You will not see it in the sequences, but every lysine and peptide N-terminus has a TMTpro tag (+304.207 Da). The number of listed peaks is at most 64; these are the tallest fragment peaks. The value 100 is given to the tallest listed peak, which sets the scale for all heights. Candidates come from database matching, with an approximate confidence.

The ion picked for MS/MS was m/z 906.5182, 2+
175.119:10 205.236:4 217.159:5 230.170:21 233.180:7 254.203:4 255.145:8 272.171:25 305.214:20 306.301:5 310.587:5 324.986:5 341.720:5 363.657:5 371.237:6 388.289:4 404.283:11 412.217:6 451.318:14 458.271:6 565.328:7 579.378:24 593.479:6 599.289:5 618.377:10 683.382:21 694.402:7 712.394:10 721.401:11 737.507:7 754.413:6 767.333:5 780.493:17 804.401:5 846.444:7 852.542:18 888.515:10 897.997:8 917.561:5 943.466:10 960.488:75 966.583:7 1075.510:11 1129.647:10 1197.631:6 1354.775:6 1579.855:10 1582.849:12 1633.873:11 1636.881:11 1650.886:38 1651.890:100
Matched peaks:
175.119 → y1
272.171 → y2
371.237 → y3
458.271 → y4
683.382 → y6
846.444 → y7
960.488 → y8
1075.510 → y9
852.542 → b2
966.583 → b3
1129.647 → b4
721.401 → b7^2
255.145 → y2-NH3
943.466 → y8-NH3
712.394 → b7-H2O^2
897.997 → precursor-NH3^2
412.217 → int. PQSV
305.214 → whole tag
Putative peptide: KDNYPQSVPR, probability 0.99
PTMs: only the fixed ones | Chemical formula: C68[13C]14H132N18[15N]4O23 | Calculated monoisotopic mass: 1811.0187 Da | Error: +1.7 ppm | Share of listed intensity explained: 40% | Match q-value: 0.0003 | Measured neutral mass: 1811.022 Da | Order taken from the database: P5-Q6

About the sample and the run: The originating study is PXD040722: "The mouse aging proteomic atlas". Organism of origin: Mus musculus. Protein digestion was performed with trypsin. MS instrument: Orbitrap Fusion Lumos.